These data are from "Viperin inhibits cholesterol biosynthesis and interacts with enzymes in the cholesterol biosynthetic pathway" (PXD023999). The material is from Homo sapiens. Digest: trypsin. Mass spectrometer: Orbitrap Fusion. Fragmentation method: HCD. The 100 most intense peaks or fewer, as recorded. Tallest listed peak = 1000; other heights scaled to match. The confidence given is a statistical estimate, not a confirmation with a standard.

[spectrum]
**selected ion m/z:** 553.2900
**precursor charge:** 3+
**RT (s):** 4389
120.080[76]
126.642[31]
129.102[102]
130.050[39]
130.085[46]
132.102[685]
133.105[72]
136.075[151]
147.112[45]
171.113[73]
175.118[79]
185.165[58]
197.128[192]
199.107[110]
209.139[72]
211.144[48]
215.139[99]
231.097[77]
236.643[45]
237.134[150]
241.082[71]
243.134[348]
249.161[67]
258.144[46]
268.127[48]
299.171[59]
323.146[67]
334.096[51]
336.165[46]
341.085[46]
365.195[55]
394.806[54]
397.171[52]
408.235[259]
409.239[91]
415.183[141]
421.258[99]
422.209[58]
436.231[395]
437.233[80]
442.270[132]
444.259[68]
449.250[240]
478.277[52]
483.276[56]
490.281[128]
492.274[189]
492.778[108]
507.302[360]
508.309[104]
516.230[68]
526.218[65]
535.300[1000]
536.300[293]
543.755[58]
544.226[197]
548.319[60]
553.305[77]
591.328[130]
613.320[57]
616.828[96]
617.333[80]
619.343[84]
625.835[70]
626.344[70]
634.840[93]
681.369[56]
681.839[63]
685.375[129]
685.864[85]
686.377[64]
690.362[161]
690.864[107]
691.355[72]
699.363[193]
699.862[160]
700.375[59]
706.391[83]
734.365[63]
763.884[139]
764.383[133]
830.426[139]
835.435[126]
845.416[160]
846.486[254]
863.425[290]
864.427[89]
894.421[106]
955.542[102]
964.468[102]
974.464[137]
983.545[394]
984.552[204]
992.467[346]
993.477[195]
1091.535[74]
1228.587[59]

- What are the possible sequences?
  * LGQHVPTLHPTSEEL [firm, 99%]

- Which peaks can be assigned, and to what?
  535.30 [b_5] | 132.10 [y_1] | 436.23 [b_4] | 983.55 [b_9] | 507.30 [a_5] | 243.13 [y_2-H2O] | 536.30 [b_5 13C] | 408.24 [a_4] | 846.49 [b_8] | 449.25 [int. PTLH] | 984.55 [b_9 13C] | 544.23 [int. PTSEE] | 699.36 [b_13++] | 492.27 [b_9++] | 690.36 [b_13-H2O++] | 699.86 [b_13++ 13C] | 415.18 [int. PTSE] | 763.88 [b_14++] | 764.38 [b_14++ 13C] | 591.33 [b_11++] | 492.78 [b_9++ 13C] | 690.86 [b_13-H2O++ 13C] | 508.31 [a_5 13C] | 955.54 [a_9] | 634.84 [b_12++] | 409.24 [a_4 13C] | 437.23 [b_4 13C] | 171.11 [b_2] | 133.11 [y_1 13C] | 625.84 [b_12-H2O++] | 323.15 [int. GQH] | 299.17 [b_3] | 365.20 [int. QHV] | 336.17 [int. HPT]

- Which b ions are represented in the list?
  b2, b3, b4, b5, b8, b9, b11, b12, b13 and b14.

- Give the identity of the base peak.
  The ion b_5 gives the peak at m/z 535.300; it corresponds to the first 5 residues (LGQHV), charge 1+.